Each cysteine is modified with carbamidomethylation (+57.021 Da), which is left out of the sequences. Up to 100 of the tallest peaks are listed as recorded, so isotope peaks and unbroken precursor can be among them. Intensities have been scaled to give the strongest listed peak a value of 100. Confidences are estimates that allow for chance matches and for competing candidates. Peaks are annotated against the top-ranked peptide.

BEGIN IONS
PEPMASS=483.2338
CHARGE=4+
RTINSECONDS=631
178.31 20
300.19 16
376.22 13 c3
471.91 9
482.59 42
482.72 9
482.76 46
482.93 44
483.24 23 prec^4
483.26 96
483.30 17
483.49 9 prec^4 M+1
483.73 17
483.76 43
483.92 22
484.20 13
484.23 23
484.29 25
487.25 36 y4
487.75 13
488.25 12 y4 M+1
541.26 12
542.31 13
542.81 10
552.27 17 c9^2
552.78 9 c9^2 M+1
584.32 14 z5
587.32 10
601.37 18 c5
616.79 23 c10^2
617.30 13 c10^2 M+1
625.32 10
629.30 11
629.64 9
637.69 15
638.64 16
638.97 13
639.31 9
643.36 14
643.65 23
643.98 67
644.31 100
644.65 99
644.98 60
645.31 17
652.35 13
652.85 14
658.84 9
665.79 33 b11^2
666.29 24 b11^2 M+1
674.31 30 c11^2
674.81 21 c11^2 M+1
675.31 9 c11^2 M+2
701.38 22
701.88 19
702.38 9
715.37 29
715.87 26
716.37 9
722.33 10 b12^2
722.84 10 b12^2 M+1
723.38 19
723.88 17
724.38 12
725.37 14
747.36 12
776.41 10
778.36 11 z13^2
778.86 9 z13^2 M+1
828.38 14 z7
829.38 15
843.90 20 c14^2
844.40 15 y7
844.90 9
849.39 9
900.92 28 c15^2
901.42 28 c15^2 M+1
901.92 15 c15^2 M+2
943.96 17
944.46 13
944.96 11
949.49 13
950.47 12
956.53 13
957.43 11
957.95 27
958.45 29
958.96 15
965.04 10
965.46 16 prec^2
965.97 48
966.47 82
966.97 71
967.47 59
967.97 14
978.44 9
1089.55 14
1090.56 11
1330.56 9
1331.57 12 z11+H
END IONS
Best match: KETKPEPM(ox)EEDLPENK (high, 99%)
Chemical formula: C81H132N20O32S
Intensity explained: 22%
Bond coverage: 8 of 15
Species: Homo sapiens
Measured neutral mass: 1928.906 Da
Residues whose order the peaks leave open: K1-T3, K4-P5, E6-E9, P13-E14

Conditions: Sample from Homo sapiens. Experimental condition: material: frontal cortex; clinical group: Alzheimer disease; extract: sarkosyl-insoluble Tau fraction. The digesting enzyme was trypsin. Recorded with EThcD fragmentation (instrument: Orbitrap Fusion Lumos).